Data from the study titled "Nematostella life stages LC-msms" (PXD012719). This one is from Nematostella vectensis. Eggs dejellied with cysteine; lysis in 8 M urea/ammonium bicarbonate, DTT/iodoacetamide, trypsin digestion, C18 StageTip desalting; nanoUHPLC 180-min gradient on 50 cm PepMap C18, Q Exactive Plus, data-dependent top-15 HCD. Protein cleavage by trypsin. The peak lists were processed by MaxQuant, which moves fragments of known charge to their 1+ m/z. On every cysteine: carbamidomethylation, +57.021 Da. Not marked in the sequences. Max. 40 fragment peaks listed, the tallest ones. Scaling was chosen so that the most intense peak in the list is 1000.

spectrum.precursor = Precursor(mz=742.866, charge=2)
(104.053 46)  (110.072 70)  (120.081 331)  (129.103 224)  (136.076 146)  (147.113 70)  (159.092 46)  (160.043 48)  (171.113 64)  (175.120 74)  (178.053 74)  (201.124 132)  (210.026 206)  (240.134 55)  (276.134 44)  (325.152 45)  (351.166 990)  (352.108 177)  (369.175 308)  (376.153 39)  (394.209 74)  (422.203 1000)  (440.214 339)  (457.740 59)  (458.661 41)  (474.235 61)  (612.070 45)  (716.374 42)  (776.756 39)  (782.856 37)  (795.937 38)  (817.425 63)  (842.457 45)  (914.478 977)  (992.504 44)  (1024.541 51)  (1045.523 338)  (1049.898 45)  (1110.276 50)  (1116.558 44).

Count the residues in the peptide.
Number of residues: 13.

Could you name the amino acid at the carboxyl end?
Lysine, K.

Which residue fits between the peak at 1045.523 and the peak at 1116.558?
Gap: 71.035 | Match: alanine (A) | Residue mass: 71.037

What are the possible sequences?
[Gln->pyro-Glu]-QGVTAMPTFQFFK
Assignment confidence: near certain, 99%

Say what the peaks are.
y1 at 147.113 | y5 at 716.374 | y6 at 817.425 | y7 at 914.478 | y7(2+) at 457.740 | y8 at 1045.523 | y9 at 1116.558 | b4 at 369.175 | b5 at 440.214 | y1-18 at 129.103 | b4-18 at 351.166 | b5-18 at 422.203 | a3 at 240.134 | internal VT at 201.124 | internal FQ at 276.134 | internal PTFQ at 474.235 | imm. M at 104.053 | imm. F at 120.081

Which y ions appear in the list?
y1, y5, y6, y7, y8 and y9.

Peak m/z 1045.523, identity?
m/z 1045.523 is assigned as y8, that is, the last 8 residues (MPTFQFFK), charge 1+.